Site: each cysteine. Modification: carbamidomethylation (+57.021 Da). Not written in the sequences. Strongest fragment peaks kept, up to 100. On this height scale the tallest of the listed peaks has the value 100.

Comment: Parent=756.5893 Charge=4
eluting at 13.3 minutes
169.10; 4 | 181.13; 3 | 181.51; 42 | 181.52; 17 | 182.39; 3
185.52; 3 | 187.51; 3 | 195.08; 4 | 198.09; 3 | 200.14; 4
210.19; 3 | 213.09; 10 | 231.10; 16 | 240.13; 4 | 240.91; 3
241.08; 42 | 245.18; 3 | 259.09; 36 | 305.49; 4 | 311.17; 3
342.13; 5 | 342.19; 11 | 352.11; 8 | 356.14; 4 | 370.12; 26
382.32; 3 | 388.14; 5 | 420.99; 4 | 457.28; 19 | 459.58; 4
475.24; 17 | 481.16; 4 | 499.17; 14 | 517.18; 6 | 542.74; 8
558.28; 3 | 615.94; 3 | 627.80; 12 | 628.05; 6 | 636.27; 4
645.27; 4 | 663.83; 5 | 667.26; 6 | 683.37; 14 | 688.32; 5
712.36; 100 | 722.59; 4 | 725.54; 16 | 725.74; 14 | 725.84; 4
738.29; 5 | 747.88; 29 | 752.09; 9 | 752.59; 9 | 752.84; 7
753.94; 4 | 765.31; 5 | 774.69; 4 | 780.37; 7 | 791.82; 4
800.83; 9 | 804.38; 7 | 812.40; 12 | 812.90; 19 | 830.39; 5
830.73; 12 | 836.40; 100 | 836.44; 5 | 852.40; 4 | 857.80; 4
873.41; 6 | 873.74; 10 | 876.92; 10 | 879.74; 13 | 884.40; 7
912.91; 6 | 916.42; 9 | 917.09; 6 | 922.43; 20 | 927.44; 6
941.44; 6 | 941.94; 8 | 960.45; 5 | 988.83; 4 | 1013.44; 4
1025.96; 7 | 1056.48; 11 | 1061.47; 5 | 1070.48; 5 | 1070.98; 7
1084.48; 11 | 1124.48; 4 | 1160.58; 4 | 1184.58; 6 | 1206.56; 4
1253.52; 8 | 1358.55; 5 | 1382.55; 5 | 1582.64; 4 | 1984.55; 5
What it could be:
1. EEEEPAAKEEEEEAPAAKEDEPEPAAAK: confident, 99%
Chemical formula: C126H195N31O55
Theoretical neutral mass: 3022.3415 Da
Precursor mass error: -4.4 ppm
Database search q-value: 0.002
Protein match: Uncharacterized protein (CHLRE_10g450450v5, A0A2K3DB52)
Protein positions: 121-148
Protein's organism: Chlamydomonas reinhardtii
Observed mass: 3022.328 Da
Order taken from the database: P5-A6, A7-K8, D20-E21, P22-E23, P24-K28
Ions assigned: {"y5+": 457.28, "y7+": 683.37, "y7++": 342.19, "y9+": 927.44, "y10+": 1056.48, "y11+": 1184.58, "y13++": 663.83, "y14++": 712.36, "y14+++": 475.24, "y15++": 747.88, "y16++": 812.40, "y17++": 876.92, "y18++": 941.44, "y20++": 1070.48, "y22+++": 780.37, "y24+++": 836.40, "y26+++": 922.43, "b2+": 259.09, "b3+": 388.14, "b4+": 517.18, "b8+": 884.40, "b9+": 1013.44, "b11++": 636.27, "b13++": 765.31, "b14++": 800.83, "y2-H2O+": 200.14, "y20-H2O++": 1061.47, "b2-H2O+": 241.08, "b3-H2O+": 370.12, "b4-H2O+": 499.17, "b6-H2O+": 667.26, "b7-H2O+": 738.29, "b10-H2O+": 1124.48, "b11-H2O+": 1253.52, "b12-H2O+": 1382.55, "b14-H2O+": 1582.64, "b14-H2O++": 791.82, "a2+": 231.10, "prec-H2O++++": 752.09, "internal PA": 169.10, "internal PAA": 240.13, "internal APAA": 311.17, "internal DEP": 342.13, "internal EEP": 356.14, "y16++ 13C": 812.90, "y18++ 13C": 941.94, "y20++ 13C": 1070.98}

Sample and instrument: Species of origin: Chlamydomonas reinhardtii. Experimental condition: strain: CC-4422 (dhc1b-3, mt+); genotype: dhc1b-3 temperature-sensitive dynein-2 heavy chain mutant; material: cilia; treatment: 34 °C for 10 hours, in situ DSSO cross-linking; medium: Tris-acetate-phosphate (TAP); extract: DSSO cross-linked peptides, size exclusion chromatography fraction; fraction: SEC A2. Protease: trypsin. The peptides were measured on Orbitrap Eclipse.